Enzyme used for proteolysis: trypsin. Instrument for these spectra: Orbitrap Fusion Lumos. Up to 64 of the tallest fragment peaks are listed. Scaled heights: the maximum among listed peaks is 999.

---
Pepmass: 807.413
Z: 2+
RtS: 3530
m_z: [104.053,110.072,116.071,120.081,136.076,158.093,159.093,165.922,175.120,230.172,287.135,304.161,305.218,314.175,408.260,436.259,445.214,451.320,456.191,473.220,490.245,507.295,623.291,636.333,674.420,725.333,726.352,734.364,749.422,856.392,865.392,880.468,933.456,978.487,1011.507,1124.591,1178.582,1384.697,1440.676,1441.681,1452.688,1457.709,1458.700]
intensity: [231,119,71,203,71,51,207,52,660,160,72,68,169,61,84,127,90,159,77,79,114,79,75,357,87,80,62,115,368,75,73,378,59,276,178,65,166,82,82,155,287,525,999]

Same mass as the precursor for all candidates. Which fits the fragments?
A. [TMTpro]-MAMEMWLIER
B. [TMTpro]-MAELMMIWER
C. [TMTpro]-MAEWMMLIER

[TMTpro]-MAELMMIWER, listed as B.

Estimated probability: 99%
Annotated peaks:
Imm-M	104.053
y1-17	158.093
Imm-W	159.093
y1	175.120
y2-17	287.135
y2	304.161
whole tag	305.218
int(AEL)	314.175
a1	408.260
b1	436.259
int(AELM)	445.214
y3-17	473.220
y3	490.245
b2	507.295
b3	636.333
y5	734.364
b4	749.422
y6	865.392
b5	880.468
y7	978.487
b6	1011.507
b7	1124.591
y9	1178.582